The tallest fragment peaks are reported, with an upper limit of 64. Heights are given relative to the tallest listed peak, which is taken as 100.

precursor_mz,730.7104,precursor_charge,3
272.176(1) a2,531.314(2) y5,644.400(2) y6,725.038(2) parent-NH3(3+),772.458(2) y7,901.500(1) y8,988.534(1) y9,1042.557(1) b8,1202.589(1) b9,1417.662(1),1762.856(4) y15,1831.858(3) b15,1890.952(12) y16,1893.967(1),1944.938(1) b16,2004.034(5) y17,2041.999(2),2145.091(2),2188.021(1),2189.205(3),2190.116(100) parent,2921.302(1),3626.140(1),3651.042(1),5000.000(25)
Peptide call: WLKEDKLEC[Carbamidomethyl]SEQLGDLVK (0.99)
Modifications: carbamidomethylation on C9
Formula: C96H156N24O32S
Monoisotopic mass: 2189.1038 Da
Precursor error: +2.5 ppm
Backbone bonds with an ion: 11 of 17
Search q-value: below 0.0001

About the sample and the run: The biological source of the sample is Adineta vaga. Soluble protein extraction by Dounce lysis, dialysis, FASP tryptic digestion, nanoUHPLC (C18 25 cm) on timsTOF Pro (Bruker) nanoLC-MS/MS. enzyme=trypsin. Which instrument? timsTOF Pro.